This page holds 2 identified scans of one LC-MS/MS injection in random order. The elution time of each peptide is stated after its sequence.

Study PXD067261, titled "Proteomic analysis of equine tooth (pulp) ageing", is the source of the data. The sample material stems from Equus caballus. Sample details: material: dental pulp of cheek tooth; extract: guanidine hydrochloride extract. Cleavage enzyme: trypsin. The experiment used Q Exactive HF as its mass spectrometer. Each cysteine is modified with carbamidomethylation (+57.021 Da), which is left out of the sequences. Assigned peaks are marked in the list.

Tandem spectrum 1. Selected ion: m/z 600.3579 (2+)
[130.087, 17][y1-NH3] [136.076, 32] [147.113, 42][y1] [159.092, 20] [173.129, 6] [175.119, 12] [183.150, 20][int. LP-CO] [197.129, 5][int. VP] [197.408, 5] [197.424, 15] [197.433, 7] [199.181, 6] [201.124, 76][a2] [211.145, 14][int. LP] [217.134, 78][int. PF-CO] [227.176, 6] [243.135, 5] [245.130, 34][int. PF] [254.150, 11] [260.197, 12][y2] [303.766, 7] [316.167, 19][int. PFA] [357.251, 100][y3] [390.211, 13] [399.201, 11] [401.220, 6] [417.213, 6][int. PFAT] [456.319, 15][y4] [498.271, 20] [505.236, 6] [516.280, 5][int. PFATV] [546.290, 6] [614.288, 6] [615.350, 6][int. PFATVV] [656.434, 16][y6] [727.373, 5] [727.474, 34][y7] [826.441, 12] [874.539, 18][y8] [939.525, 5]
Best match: DLPFATVVPLK
Posterior probability: 99%
Retention time: 67.5 min

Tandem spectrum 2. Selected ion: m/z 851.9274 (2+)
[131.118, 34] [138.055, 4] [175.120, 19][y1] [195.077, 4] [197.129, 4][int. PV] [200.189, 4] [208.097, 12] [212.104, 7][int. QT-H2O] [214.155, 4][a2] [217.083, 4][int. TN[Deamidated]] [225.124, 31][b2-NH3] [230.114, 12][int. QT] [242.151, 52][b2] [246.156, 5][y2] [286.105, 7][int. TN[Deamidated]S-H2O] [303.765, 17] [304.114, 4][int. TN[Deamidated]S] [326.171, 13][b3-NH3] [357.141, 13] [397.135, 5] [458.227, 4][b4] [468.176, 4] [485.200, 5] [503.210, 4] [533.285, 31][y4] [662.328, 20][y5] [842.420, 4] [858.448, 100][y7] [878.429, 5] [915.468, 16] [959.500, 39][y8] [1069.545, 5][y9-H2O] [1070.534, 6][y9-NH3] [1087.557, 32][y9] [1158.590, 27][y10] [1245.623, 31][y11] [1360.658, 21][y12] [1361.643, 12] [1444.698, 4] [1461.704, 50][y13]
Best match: LQTN[Deamidated]SAQTPVEWTAR
Posterior probability: 99%
Retention time: 44.2 min